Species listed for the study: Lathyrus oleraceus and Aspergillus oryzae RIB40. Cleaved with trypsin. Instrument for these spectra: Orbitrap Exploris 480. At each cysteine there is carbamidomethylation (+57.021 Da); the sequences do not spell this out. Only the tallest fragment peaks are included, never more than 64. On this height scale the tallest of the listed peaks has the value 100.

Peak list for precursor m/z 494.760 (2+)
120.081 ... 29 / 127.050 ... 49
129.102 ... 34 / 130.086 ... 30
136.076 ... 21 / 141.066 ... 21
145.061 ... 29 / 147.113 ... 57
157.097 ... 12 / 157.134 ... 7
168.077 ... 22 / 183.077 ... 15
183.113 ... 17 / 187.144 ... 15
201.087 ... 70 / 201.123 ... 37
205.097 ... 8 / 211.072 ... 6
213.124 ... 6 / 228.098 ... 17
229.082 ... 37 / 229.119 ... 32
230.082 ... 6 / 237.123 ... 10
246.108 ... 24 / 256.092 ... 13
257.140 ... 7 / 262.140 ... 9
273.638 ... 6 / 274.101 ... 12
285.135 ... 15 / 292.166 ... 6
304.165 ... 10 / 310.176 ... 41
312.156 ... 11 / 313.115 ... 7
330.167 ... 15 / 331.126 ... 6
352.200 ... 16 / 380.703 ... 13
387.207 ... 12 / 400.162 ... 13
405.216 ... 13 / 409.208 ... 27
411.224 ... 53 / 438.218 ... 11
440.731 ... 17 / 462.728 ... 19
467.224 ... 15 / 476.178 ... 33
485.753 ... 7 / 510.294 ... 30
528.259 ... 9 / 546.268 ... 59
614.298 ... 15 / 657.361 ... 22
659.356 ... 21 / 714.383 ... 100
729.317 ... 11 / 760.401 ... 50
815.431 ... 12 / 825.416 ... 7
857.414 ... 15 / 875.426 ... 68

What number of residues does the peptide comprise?
Residues: 8.

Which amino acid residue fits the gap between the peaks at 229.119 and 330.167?
Observed 101.048, residue mass 101.048, matched to threonine (T).

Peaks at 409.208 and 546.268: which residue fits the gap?
That is a gap of 137.060, so it matches histidine (H) (residue mass 137.059).

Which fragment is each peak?
147.113 y_1, 262.140 y_2, 409.208 y_3, 546.268 y_4, 273.638 y_4++, 659.356 y_5, 760.401 y_6, 380.703 y_6++, 875.426 y_7, 438.218 y_7++, 229.119 b_2, 330.167 b_3, 129.102 y_1-H2O, 130.086 y_1-NH3, 528.259 y_4-H2O, 857.414 y_7-H2O, 312.156 b_3-H2O, 201.123 a_2, 485.753 precursor-H2O++, 352.200 internal-TIH, 400.162 internal-HFD, 467.224 internal-DTIH, 120.081 immonium F

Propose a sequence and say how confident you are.
LDTIHFDK 99%

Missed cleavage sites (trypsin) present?
None.

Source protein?
DNA, SC012 (AO090012000708, Q2UC76, Aspergillus oryzae), residues 85 to 92.

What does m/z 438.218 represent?
m/z 438.218 = y_7++; the last 7 residues (DTIHFDK), charge 2+.